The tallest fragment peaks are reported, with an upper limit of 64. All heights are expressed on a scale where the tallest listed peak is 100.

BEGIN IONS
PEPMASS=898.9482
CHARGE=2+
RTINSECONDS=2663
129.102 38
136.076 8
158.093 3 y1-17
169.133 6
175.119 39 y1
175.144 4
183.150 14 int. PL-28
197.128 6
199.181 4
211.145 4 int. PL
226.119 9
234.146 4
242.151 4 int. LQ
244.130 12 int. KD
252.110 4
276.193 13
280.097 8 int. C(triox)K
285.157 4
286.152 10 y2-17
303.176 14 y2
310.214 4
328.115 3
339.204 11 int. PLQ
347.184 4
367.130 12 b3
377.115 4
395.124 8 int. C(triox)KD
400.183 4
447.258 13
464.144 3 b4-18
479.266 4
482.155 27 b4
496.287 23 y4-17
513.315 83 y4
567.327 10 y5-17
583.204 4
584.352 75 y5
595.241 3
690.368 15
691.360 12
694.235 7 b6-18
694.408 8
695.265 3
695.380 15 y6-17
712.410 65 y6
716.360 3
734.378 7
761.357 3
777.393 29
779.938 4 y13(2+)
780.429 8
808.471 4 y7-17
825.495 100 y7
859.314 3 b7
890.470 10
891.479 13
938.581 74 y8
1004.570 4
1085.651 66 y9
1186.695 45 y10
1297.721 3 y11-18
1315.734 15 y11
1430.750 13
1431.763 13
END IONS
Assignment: SC(triox)KDETFLLQAPLQR
Probability: 0.70
Other candidates: none close
Neutral mass: 1795.882 Da

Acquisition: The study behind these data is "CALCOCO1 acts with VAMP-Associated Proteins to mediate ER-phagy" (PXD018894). Sample source (organism): Homo sapiens. Sample conditions: strain: Flp-In T-REx HEK293; material: cell lysate; genotype: stable expression of EGFP-CALCOCO1; treatment: bait: EGFP-CALCOCO1; extract: GFP immunoprecipitate. Enzyme: trypsin. Peptides were fragmented with HCD and the spectra were recorded on Q Exactive.